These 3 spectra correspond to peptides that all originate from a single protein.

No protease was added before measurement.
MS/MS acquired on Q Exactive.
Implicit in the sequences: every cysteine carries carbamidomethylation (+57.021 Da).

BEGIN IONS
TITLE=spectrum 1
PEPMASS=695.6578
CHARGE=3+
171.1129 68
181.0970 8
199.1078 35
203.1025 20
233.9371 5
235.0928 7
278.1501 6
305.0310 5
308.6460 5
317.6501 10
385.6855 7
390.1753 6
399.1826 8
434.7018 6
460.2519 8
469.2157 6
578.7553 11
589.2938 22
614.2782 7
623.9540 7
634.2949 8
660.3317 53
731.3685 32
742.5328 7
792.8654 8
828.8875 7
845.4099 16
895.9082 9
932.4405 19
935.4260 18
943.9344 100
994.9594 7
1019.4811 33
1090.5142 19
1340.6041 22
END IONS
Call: PTPPSQHSYASSNAAERTPS
Assignment confidence: 99%
Peak labels: 171.11 -> a2 | 181.10 -> b2-H2O | 199.11 -> b2 | 203.10 -> y2 | 278.15 -> b3-H2O | 460.25 -> y4 | 589.29 -> y5 | 634.29 -> int. PPSQHS | 660.33 -> y6 | 731.37 -> y7 | 845.41 -> y8 | 932.44 -> y9 | 935.43 -> y18-NH3(2+) | 943.93 -> y18(2+) | 1019.48 -> y10 | 1090.51 -> y11 | 1340.60 -> y13

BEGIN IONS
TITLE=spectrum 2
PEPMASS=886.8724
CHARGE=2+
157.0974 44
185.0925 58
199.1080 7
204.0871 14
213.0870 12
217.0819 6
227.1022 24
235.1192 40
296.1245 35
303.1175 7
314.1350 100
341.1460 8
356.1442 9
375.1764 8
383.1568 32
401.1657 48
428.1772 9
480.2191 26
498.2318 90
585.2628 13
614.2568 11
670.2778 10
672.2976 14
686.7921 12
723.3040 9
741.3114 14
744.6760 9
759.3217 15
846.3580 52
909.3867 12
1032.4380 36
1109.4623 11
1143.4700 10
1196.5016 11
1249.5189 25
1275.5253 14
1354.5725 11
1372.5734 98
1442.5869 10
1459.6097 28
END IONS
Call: SPESPDQWSSSSPHSAS
Assignment confidence: 99%
Peak labels: 157.10 -> a2 | 185.09 -> b2 | 199.11 -> int. PE-CO | 213.09 -> int. PD | 217.08 -> int. ES | 227.10 -> int. PE | 235.12 -> int. PH | 296.12 -> b3-H2O | 314.14 -> b3 | 341.15 -> int. PDQ | 383.16 -> b4-H2O | 401.17 -> b4 | 428.18 -> int. SPDQ | 480.22 -> y5-H2O | 498.23 -> y5 | 585.26 -> y6 | 614.26 -> int. PDQWS | 672.30 -> y7 | 686.79 -> y13(2+) | 723.30 -> b7-H2O | 741.31 -> b7 | 759.32 -> y8 | 846.36 -> y9 | 1032.44 -> y10 | 1143.47 -> y11-NH3 | 1275.53 -> b12 | 1372.57 -> b13 | 1442.59 -> y14-NH3 | 1459.61 -> y14

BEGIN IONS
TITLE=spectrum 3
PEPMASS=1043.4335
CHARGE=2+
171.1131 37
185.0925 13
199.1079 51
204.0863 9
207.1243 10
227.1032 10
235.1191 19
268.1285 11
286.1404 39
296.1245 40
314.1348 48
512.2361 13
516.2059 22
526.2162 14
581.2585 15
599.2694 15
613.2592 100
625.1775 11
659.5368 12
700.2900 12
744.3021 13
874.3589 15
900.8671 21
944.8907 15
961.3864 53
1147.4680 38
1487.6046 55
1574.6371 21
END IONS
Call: TPSPESPDQWSSSSPHSASD
Assignment confidence: 99%
Peak labels: 171.11 -> a2 | 185.09 -> int. PS | 199.11 -> b2 | 207.12 -> int. PH-CO | 227.10 -> int. PE | 235.12 -> int. PH | 268.13 -> b3-H2O | 286.14 -> b3 | 296.12 -> int. SPE-H2O | 314.13 -> int. SPE | 512.24 -> b5 | 516.21 -> y5 | 526.22 -> int. PESPD | 581.26 -> b6-H2O | 599.27 -> b6 | 613.26 -> y6 | 700.29 -> y7 | 744.30 -> y14(2+) | 874.36 -> y9 | 900.87 -> y17(2+) | 961.39 -> y10 | 1147.47 -> y11 | 1487.60 -> y14 | 1574.64 -> y15

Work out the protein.
Neurogenic locus notch homolog protein 2 (Notch2, O35516, Mus musculus).